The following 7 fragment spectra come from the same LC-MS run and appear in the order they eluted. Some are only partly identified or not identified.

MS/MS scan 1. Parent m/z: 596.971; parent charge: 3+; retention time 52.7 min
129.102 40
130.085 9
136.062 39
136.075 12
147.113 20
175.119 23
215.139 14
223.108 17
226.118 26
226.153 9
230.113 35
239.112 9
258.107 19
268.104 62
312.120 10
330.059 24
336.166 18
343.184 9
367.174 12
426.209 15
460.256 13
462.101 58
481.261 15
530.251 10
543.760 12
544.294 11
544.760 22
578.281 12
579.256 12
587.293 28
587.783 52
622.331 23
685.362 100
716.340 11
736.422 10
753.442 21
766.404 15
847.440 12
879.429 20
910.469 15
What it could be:
1. [Carbamidomethyl]-AEPKPNANPQPQPTSR	doubtful
2. AE[Carbamidomethyl]PKPNANPQPQPTSR	doubtful
The fragments leave the site open.
Fragment ions, assuming the first: y_1 175.119, a_2 230.113, b_2 258.107, y_6^2 343.184, y_4 460.256, internal-PKPNAN 622.331, y_6 685.362, y_14^2 766.404, b_8 879.429, y_8 910.469

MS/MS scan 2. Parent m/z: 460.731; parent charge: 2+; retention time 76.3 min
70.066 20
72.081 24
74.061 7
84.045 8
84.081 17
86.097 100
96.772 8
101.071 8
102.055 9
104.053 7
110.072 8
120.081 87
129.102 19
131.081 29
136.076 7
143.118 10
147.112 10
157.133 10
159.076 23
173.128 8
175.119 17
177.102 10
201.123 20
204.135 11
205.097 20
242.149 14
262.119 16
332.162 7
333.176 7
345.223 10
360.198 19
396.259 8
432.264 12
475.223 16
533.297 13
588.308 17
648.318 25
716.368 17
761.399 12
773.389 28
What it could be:
1. FGGALDGQR	confident
Explained intensity: 52%; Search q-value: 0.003
Fragment ions: imm(Q-NH3) 84.045, imm(L/I) 86.097, imm(Q) 101.071, imm(F) 120.081, y_1 175.119, a_2 177.102, b_2 205.097, internal-GAL 242.149, b_3 262.119, y_3 360.198, y_4 475.223, y_5 588.308, y_7 716.368, y_8 773.389

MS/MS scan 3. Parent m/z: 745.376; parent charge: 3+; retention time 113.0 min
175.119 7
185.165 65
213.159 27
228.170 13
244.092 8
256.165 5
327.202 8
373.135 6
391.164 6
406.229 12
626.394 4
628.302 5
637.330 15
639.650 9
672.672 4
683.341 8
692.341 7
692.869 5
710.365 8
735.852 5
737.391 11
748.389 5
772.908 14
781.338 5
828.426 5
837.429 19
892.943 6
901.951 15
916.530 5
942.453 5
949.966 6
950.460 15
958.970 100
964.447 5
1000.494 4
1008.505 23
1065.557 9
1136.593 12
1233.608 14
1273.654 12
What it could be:
1. IVNEEASLHASNVM[Carbamidomethyl]LYSTAK	doubtful
2. IVNEEASLH[Carbamidomethyl]ASNVMLYSTAK	doubtful
The fragments leave the site open.
Fragment ions, assuming the first: a_2 185.165, b_2 213.159, b_3 327.202, internal-NEE 373.135, y_4 406.229, y_13-H2O^2 737.391, b_17-NH3^2 949.966, b_18-NH3^2 1000.494, y_9-H2O 1065.557

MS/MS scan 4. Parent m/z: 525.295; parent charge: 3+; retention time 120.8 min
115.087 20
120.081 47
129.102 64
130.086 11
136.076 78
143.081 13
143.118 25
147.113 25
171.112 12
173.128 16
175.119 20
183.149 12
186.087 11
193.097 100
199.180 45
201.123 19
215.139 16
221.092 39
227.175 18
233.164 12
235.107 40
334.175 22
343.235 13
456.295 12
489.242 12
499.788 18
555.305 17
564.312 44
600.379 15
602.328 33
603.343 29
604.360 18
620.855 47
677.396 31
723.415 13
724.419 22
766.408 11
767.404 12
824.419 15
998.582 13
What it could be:
1. GYLIENGNLTRPVK	confident
Explained intensity: 59%; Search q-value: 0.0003
Fragment ions: y_1-H2O 129.102, y_1-NH3 130.086, imm(Y) 136.076, y_1 147.113, a_2 193.097, internal-LI-CO 199.180, internal-LT 215.139, b_2 221.092, internal-LI 227.175, b_3 334.175, y_3 343.235, y_9^2 499.788, y_10-H2O^2 555.305, y_10^2 564.312, y_5 600.379, y_11^2 620.855, y_12^2 677.396, y_9 998.582

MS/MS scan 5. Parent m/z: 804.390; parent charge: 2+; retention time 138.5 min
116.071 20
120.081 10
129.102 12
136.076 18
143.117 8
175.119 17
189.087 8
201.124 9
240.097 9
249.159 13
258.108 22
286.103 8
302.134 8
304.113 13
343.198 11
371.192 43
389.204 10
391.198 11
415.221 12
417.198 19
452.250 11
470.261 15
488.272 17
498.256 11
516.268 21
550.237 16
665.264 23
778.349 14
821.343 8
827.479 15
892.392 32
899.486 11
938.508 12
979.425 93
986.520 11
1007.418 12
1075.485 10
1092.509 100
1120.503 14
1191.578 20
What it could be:
1. TSS[Formyl]LVISNLDNTC[Carbamidomethyl]R	leaning
Fragment ions: y_1 175.119, b_2 189.087, internal-IS 201.124, b_3-H2O 286.103, b_3 304.113, a_4 389.204, internal-SS[Formyl]LV 415.221, b_4 417.198, a_5 488.272, b_5-H2O 498.256, b_5 516.268, y_4 550.237, y_5 665.264, y_6 778.349, y_7 892.392, y_8 979.425, y_9-NH3 1075.485, y_9 1092.509, y_10 1191.578

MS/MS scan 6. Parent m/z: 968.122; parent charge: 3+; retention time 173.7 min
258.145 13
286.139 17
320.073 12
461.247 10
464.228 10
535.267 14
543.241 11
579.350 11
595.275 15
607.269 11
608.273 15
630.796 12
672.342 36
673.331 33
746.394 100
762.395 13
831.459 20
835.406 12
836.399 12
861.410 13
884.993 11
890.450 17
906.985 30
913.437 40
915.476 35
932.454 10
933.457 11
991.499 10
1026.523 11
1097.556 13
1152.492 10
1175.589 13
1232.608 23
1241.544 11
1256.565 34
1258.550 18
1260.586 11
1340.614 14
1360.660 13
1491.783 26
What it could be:
1. [Carbamidomethyl]-AAEDVVFGHEEVTTGAGGDIQQVASMAR	doubtful
2. AAE[Carbamidomethyl]DVVFGHEEVTTGAGGDIQQVASMAR	doubtful
3. AAED[Carbamidomethyl]VVFGHEEVTTGAGGDIQQVASMAR	doubtful
The fragments leave the site open.
Fragment ions, assuming the first: y_4 464.228, y_5 535.267, b_5 543.241, y_7 762.395, y_8 890.450, y_11 1175.589, y_12 1232.608, b_11 1241.544, b_12 1340.614, y_14 1360.660

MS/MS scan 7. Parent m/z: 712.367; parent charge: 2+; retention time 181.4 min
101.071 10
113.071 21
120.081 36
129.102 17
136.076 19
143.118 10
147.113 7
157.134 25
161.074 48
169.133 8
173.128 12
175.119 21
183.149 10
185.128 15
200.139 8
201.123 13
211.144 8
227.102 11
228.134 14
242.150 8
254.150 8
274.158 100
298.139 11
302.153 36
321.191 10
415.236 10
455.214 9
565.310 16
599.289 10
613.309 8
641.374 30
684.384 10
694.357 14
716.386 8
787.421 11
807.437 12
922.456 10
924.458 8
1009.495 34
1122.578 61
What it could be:
1. [Carbamidomethyl]-MILSDLEGVAYR	tentative
2. M[Carbamidomethyl]ILSDLEGVAYR	doubtful
The fragments leave the site open.
Fragment ions, assuming the first: imm(Y) 136.076, a_1 161.074, internal-LS-CO 173.128, y_1 175.119, internal-LS 201.123, internal-GVA 228.134, a_2 274.158, b_2 302.153, b_3 415.236, y_5 565.310, b_5-H2O 599.289, y_6 694.357, y_7 807.437, y_8 922.456, y_9 1009.495, y_10 1122.578

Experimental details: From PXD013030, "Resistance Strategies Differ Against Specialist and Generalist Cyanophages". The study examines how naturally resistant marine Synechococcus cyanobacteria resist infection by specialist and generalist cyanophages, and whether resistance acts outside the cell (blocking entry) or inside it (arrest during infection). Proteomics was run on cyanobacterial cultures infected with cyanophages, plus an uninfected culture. The protease used was trypsin. Measured on Q Exactive (HCD).